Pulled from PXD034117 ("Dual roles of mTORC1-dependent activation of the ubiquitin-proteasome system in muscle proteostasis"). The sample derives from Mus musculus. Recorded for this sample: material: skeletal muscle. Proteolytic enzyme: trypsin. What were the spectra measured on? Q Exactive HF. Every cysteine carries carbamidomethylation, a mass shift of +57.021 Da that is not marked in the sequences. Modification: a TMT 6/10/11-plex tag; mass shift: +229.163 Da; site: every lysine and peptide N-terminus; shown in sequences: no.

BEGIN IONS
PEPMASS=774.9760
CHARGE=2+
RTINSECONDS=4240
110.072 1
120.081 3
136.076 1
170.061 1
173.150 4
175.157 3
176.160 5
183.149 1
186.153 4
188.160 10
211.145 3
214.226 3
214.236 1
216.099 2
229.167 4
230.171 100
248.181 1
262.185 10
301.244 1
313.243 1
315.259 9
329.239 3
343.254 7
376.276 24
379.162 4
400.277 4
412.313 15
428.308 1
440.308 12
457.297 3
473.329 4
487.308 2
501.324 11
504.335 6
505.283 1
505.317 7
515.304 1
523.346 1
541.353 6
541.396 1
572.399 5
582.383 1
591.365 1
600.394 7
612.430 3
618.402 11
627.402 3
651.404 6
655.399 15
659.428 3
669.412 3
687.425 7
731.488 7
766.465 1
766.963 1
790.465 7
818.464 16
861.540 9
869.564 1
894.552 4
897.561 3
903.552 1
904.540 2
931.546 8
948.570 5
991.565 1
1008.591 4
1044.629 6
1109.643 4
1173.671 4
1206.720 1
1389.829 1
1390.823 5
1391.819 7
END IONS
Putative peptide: PITNYILEK, probability 99%
Modifications: only the fixed ones
Molecular formula: C67[13C]8H123N13[15N]2O19
Monoisotopic mass: 1547.9329 Da
Backbone bonds with an ion: 7 of 8
Protein: Titin (Ttn, A2ASS6)
Protein positions: 18830-18838
Species: Mus musculus
Observed mass: 1547.937 Da
Labelled peaks: 136.076 (imm. Y), 230.171 (cleaved tag), 376.276 (y1), 379.162 (int TNY), 412.313 (a2), 440.308 (b2), 487.308 (y2-H2O), 505.317 (y2), 523.346 (b3-H2O), 541.353 (b3), 600.394 (y3-H2O), 618.402 (y3), 627.402 (a4), 655.399 (b4), 731.488 (y4), 766.465 (precursor-NH3^2), 766.963 (precursor-NH3^2+i), 790.465 (a5), 818.464 (b5), 894.552 (y5), 903.552 (a6), 931.546 (b6), 991.565 (y6-NH3), 1008.591 (y6), 1044.629 (b7), 1109.643 (y7), 1173.671 (b8)